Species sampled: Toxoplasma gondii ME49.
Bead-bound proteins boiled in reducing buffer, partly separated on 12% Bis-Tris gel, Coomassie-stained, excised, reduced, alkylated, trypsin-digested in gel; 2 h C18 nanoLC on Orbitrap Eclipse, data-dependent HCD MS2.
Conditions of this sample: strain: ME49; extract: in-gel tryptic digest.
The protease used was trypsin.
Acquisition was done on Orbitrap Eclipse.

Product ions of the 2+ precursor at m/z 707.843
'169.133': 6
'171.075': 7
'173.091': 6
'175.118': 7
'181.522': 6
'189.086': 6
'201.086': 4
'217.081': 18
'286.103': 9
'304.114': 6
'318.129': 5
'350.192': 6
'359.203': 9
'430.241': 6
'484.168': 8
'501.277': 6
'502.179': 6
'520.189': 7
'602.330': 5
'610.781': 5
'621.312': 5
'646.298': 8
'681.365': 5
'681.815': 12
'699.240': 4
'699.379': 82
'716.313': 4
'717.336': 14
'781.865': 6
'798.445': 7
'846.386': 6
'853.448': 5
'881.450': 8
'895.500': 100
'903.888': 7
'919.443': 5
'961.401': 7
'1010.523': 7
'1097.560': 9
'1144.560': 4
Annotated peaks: int. TA = 173.091, y1 = 175.118, a2 = 189.086, b2 = 217.081, int. DTS-H2O = 286.103, int. DTS = 304.114, b3 = 318.129, y7^2 = 350.192, y3 = 359.203, y4 = 430.241, y5 = 501.277, b5-H2O = 502.179, b5 = 520.189, y6 = 602.330, y7-H2O = 681.365, y7 = 699.379, b7 = 716.313, y8 = 798.445, y9 = 895.500, y10 = 1010.523, y11 = 1097.560
Best hit: TDTSDPVPTAAPSR (confidence 0.99)
Modifications: none; Molecular formula: C58H95N17O24; Monoisotopic mass: 1413.6736 Da; Bond coverage: 11 of 13; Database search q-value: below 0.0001; Measured neutral mass: 1413.671 Da